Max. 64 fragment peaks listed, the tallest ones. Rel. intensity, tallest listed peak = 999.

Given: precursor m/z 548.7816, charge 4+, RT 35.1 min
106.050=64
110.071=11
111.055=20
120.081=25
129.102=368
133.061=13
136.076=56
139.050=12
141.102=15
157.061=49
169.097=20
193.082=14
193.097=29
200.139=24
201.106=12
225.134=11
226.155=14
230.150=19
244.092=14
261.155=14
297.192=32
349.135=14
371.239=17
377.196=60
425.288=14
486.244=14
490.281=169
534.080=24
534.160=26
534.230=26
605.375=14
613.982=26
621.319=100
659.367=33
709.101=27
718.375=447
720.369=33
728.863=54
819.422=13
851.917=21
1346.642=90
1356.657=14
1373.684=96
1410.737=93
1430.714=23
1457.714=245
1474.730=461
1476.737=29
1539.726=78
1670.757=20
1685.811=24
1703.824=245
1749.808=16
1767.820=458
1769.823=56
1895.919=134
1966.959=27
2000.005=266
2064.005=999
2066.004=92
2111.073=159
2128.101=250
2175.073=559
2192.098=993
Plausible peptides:
* KPAKPMSQM(ox)RMATPMLMRA (confidence 0.60)
* KPAKPMSQMRM(ox)ATPMLMRA (confidence 0.30)
* KPAKPM(ox)SQMRMATPMLMRA (confidence 0.10)
The site of the modification is ambiguous.
Peaks accounted for for the leading candidate: 2064.005 y18+, 2192.098 parent+, 1474.730 b13+, 1767.820 y15+, 718.375 y6+, 2000.005 y18-CH4SO+, 1703.824 y15-CH4SO+, 1457.714 b13-NH3+, 490.281 y4+, 1895.919 y16+, 621.319 y5+, 1373.684 b12+, 1410.737 b13-CH4SO+, 1539.726 y13+, 377.196 y3+, 728.863 b13-H2O++, 297.192 b3+, 1966.959 y17+, 200.139 internal-AK, 1685.811 b15-NH3+, 851.917 b15++, 169.097 internal-PA, 1670.757 y14+, 1749.808 y15-H2O+, 141.102 internal-PA-CO, 1356.657 b12-NH3+, 425.288 b4+, 226.155 b2+, 819.422 y7+

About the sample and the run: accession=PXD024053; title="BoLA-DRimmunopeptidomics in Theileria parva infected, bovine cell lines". The sample was obtained from Bos taurus. Protease treatment was omitted before the peptides were measured.